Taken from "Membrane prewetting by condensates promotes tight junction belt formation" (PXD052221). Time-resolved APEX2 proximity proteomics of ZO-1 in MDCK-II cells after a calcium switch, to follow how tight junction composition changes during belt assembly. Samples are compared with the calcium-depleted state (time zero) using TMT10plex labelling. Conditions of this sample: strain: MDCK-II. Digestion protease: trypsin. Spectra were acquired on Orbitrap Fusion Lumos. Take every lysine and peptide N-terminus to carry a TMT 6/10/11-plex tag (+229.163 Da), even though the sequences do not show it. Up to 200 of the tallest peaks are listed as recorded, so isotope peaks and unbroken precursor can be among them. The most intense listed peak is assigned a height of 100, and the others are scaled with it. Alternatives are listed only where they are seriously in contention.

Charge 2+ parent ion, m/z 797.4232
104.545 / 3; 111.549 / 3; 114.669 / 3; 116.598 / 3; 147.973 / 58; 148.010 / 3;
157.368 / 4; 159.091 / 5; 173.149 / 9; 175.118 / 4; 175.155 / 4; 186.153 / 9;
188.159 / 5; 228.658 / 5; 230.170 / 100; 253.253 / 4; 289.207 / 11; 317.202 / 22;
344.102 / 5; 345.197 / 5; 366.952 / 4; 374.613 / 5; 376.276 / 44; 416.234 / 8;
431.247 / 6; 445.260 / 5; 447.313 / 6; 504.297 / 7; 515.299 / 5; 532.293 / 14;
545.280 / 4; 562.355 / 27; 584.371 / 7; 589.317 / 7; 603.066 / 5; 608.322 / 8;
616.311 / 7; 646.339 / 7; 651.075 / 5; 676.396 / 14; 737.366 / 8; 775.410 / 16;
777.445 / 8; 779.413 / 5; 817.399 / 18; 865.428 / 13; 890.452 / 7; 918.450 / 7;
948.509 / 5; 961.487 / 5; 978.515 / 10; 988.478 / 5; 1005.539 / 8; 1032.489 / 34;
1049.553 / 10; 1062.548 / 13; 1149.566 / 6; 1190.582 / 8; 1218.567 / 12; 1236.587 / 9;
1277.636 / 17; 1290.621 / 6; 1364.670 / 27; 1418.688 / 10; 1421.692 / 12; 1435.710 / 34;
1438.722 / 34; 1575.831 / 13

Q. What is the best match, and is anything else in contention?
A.
  SGGTGGGNTNWK: secure

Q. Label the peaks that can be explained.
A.
376.276,y(1)+
562.355,y(2)+
676.396,y(3)+
777.445,y(4)+
948.509,y(6)+
1005.539,y(7)+
1062.548,y(8)+
1277.636,y(11)+
317.202,b(1)+
431.247,b(3)+
532.293,b(4)+
589.317,b(5)+
646.339,b(6)+
817.399,b(8)+
918.450,b(9)+
1032.489,b(10)+
1218.567,b(11)+
289.207,a(1)+
504.297,a(4)+
890.452,a(9)+
1190.582,a(11)+
159.091,Imm-W
230.170,tag ion

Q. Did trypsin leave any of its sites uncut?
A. Zero missed sites.